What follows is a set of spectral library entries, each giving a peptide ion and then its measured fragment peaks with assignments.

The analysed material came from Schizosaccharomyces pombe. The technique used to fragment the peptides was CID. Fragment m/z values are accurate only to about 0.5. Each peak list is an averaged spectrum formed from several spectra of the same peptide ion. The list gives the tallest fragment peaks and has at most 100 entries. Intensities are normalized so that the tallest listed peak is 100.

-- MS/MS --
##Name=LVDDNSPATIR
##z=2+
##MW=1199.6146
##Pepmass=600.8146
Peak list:
[175.20 3] y1
[185.20 5] a2
[213.00 12] b2
[288.20 8] y2
[310.30 1]
[311.10 4]
[328.10 4] b3
[345.30 3]
[346.30 1]
[355.20 2]
[374.40 1]
[386.90 2]
[388.20 2]
[389.30 7] y3
[397.30 2]
[403.20 1]
[414.20 1]
[423.70 2]
[424.80 2]
[443.10 9] b4
[455.40 2]
[460.30 2] y4
[462.30 4]
[463.50 2]
[466.00 2]
[472.00 1]
[477.00 2]
[483.10 2]
[485.70 8] y9-H2O++
[486.30 7]
[489.20 1]
[494.60 6]
[510.40 26]
[512.20 3]
[526.30 1]
[527.60 1]
[529.20 3]
[535.60 3]
[539.30 3]
[540.40 5]
[542.10 1]
[544.30 7]
[545.40 2]
[549.10 2]
[554.20 2]
[555.20 2]
[556.40 4]
[557.40 44] y5
[558.30 7] y5 isotope
[561.00 1]
[562.10 2]
[564.40 3]
[565.50 7]
[569.40 2]
[572.40 2]
[573.30 1]
[577.40 2]
[578.40 3]
[579.30 6]
[579.90 2]
[581.20 8]
[582.40 31]
[583.20 20]
[584.40 3]
[585.50 2]
[586.40 1]
[589.70 10]
[591.10 20]
[592.10 51] precursor-H2O++
[609.40 2]
[626.20 7]
[627.30 10] b6-NH3 or y6-NH3
[632.50 2]
[644.40 32] y6
[645.50 3] y6 isotope
[718.20 2]
[740.40 2]
[741.40 2]
[747.10 1]
[758.40 17] y7
[759.50 4] y7 isotope
[794.50 2]
[795.30 3] b8-NH3
[812.20 3]
[836.40 2]
[837.40 1]
[873.50 12] y8
[878.50 1]
[895.40 3] b9-H2O
[896.30 3]
[913.30 4]
[970.40 6] y9-H2O
[971.40 8] y9-NH3
[988.40 100] y9
[989.50 13] y9 isotope
[991.30 3]
[1008.50 6] b10-H2O
[1009.50 3]
[1010.40 1]
[1026.60 10] b10
Confidence in the match: 0.99

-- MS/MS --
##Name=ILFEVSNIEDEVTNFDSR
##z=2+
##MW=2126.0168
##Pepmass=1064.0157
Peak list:
[377.20 13] y3
[524.40 36] y4
[525.20 7]
[602.00 8]
[621.30 9] y5-NH3
[638.40 41] y5
[639.30 7] y5 isotope
[671.40 6] b6-H2O
[722.30 11] y6-NH3
[739.40 100] y6
[740.40 19] y6 isotope
[768.80 9]
[785.80 7]
[803.50 8] b7
[821.10 7]
[838.40 41] y7
[839.40 9] y7 isotope
[881.40 9]
[898.50 8] b8-H2O
[899.60 15] b8-NH3
[900.50 8] b8-NH3 isotope
[916.50 35] b8
[917.50 11] b8 isotope
[943.10 9]
[947.00 4]
[949.30 8] y8-H2O
[950.60 15]
[967.30 20] y8
[999.00 9]
[1023.10 9]
[1028.80 24]
[1029.40 19]
[1037.80 15]
[1042.10 11]
[1045.80 38] b9
[1046.80 52]
[1047.40 15]
[1082.50 18] y9
[1083.40 9] y9 isotope
[1143.50 7] b10-NH3
[1160.80 14] b10
[1193.60 14]
[1211.50 83] y10
[1212.50 30] y10 isotope
[1271.40 5] b11-H2O
[1289.40 21] b11
[1290.50 8] b11 isotope
[1324.50 17] y11
[1325.80 10]
[1359.70 6]
[1370.60 15] b12-H2O
[1371.70 13] b12-H2O isotope
[1372.40 8]
[1388.60 53] b12
[1389.70 23] b12 isotope
[1419.10 4]
[1421.50 7] y12-NH3
[1438.60 21] y12
[1439.60 10] y12 isotope
[1471.60 16] b13-H2O
[1472.70 11]
[1489.70 22] b13
[1490.70 12] b13 isotope
[1507.90 12]
[1508.70 11]
[1509.60 5]
[1525.60 38] y13
[1526.60 21] y13 isotope
[1569.70 8]
[1585.70 11] b14-H2O
[1586.60 13] b14-NH3
[1587.80 5]
[1603.60 36] b14
[1604.80 19]
[1624.70 8] y14
[1625.70 7] y14 isotope
[1717.50 5]
[1733.00 9]
[1733.80 11]
[1750.80 26] b15
[1751.80 20] b15 isotope
[1849.00 5] b16-NH3
[1865.80 16] b16
[1866.90 10] b16 isotope
[1952.90 8] b17
Confidence in the match: 0.99

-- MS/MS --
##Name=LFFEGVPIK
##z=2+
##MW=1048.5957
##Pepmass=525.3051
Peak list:
[229.20 2]
[233.20 21] a2
[234.10 2]
[261.20 20] b2
[277.20 2]
[339.20 1]
[357.40 28] y3
[358.30 2] y3 isotope
[363.40 3]
[379.30 1]
[383.20 1]
[390.30 1]
[395.30 9] y7++
[408.30 5] b3
[412.20 1]
[417.00 1]
[424.00 2]
[428.20 2]
[434.30 1]
[452.40 1]
[456.40 5] y4
[459.70 1]
[468.50 1]
[468.80 3] y8++
[471.20 2]
[474.10 1]
[476.20 2]
[478.50 1]
[480.00 2]
[480.80 2]
[481.90 1]
[483.50 1]
[485.50 1]
[487.90 1]
[489.20 2]
[495.30 1]
[498.60 5]
[503.30 3]
[507.10 12]
[507.80 2]
[513.30 25] y5
[516.00 14]
[518.80 14]
[537.30 3] b4
[559.50 1]
[570.10 1]
[576.40 1]
[583.90 2]
[585.40 1]
[586.40 1]
[594.50 4] b5
[595.00 2]
[599.30 1]
[601.40 1]
[608.10 1]
[613.00 2]
[613.50 1]
[614.50 2]
[618.30 3]
[624.50 2]
[628.00 2]
[629.40 1]
[630.60 1]
[632.30 2]
[634.20 2]
[635.60 1]
[639.90 1]
[642.40 18] y6
[643.40 4] y6 isotope
[648.00 3]
[648.40 1]
[649.30 1]
[650.30 2]
[663.50 3]
[665.40 6] a6
[666.20 2]
[670.90 1]
[674.30 1]
[675.40 3] b6-H2O
[678.10 2]
[680.00 1]
[681.20 2]
[688.10 1]
[693.20 26]
[694.40 4]
[695.40 1]
[708.40 1]
[709.80 1]
[722.20 1]
[731.50 1]
[738.20 2]
[750.40 6]
[751.50 2]
[771.70 1]
[789.40 100] y7
[790.50 18] b7
[822.50 2]
[903.60 4] b8
[904.50 2] b8 isotope
[936.60 5] y8
Confidence in the match: 0.99

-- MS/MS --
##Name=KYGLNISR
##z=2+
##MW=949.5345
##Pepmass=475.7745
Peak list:
[175.10 2] y1
[247.10 7]
[262.20 3] y2
[274.30 2]
[275.20 4] b2-NH3
[292.20 4] b2
[332.10 1]
[375.20 3] y3
[403.60 1]
[411.70 1]
[416.70 1]
[417.30 1]
[458.60 5]
[462.30 1] b4
[467.30 80]
[468.70 2]
[489.30 8] y4
[490.20 2] y4 isotope
[548.30 1]
[602.40 5] y5
[659.30 69] y6
[660.40 17] y6 isotope
[689.20 1]
[776.50 2] b7
[804.40 1]
[805.50 2]
[822.40 100] y7
[823.40 41] y7 isotope
[832.40 4]
[833.50 2]
Confidence in the match: 0.99

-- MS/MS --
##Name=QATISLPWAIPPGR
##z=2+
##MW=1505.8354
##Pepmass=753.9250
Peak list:
[269.20 1]
[366.20 2]
[408.20 3] y4-H2O
[426.30 100] y4
[468.20 2]
[500.80 1]
[539.40 4] y5
[578.10 4]
[579.00 3]
[596.20 11] b6-H2O
[610.50 2]
[614.10 5] b6
[645.40 1]
[650.00 1]
[654.50 1]
[665.50 1]
[668.30 1]
[669.70 1]
[696.70 1]
[708.90 1]
[710.60 1]
[711.40 2] b7
[725.60 1]
[726.30 1]
[732.20 3]
[734.40 2]
[735.70 8]
[736.60 2]
[737.30 1]
[738.30 1]
[740.50 1]
[743.80 5]
[745.00 11] precursor-H2O++
[745.90 1]
[791.30 1]
[793.60 1]
[819.00 1]
[840.00 2]
[849.40 3]
[864.30 1]
[880.10 1]
[882.30 1]
[893.50 28] y8
[897.20 1]
[914.00 1]
[931.90 4]
[950.30 4] b9-H2O
[968.30 3] b9
[1006.50 3] y9
[1045.30 24]
[1046.40 4]
[1063.30 50]
[1064.50 6]
[1081.30 41] b10
[1082.10 2]
[1093.50 5] y10
[1206.30 2]
Confidence in the match: 0.99

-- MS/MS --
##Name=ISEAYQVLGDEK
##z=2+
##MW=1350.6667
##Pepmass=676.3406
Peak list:
[201.10 5] b2
[258.20 13] y2-H2O
[276.20 22] y2
[288.20 14]
[292.20 6]
[312.30 9]
[330.30 4] b3
[355.30 7]
[373.30 8]
[391.30 15] y3
[401.30 15] b4
[416.10 5]
[430.30 7] y4-H2O
[433.40 11]
[448.20 100] y4
[449.30 10] y4 isotope
[451.30 8]
[476.40 6] y8++
[494.20 5]
[512.20 7]
[528.50 6]
[536.10 7]
[541.60 10]
[543.30 8] y5-H2O
[544.30 7]
[546.10 13]
[547.50 7]
[552.60 5]
[557.50 5]
[561.20 91] y5
[562.40 23]
[564.20 12] b5
[567.10 6]
[568.60 12]
[573.30 12]
[575.50 7]
[576.40 8] y10++
[581.40 5]
[585.50 6]
[586.50 8]
[587.40 6]
[589.30 5]
[590.50 5]
[593.00 5]
[601.30 6]
[610.50 9]
[611.60 6]
[616.50 9]
[618.40 12]
[619.90 15] y11++
[624.00 10]
[632.40 5]
[635.30 7]
[641.50 12]
[642.50 6]
[643.80 7]
[645.20 11]
[646.10 6]
[647.40 7]
[650.10 19]
[660.40 66] y6
[692.40 9] b6
[727.80 4]
[746.50 5]
[756.90 5]
[770.70 10]
[771.50 13]
[772.40 14]
[774.40 10] b7-NH3
[788.50 62] y7
[789.60 16] y7 isotope
[791.50 25] b7
[792.40 8] b7 isotope
[793.40 4]
[809.70 6]
[827.50 7]
[831.50 17]
[857.50 5]
[858.50 5]
[886.50 24] b8-H2O
[887.30 13]
[888.60 4]
[904.50 49] b8
[905.40 14] b8 isotope
[933.40 5]
[943.50 6] b9-H2O
[951.40 89] y8
[952.50 26] y8 isotope
[961.50 14] b9
[1022.50 43] y9
[1023.50 16] y9 isotope
[1076.50 21] b10
[1077.60 6] b10 isotope
[1104.60 10]
[1151.50 40] y10
[1152.60 13] y10 isotope
[1187.40 5]
[1205.40 10]
[1206.50 6]
[1238.60 22] y11
Confidence in the match: 0.99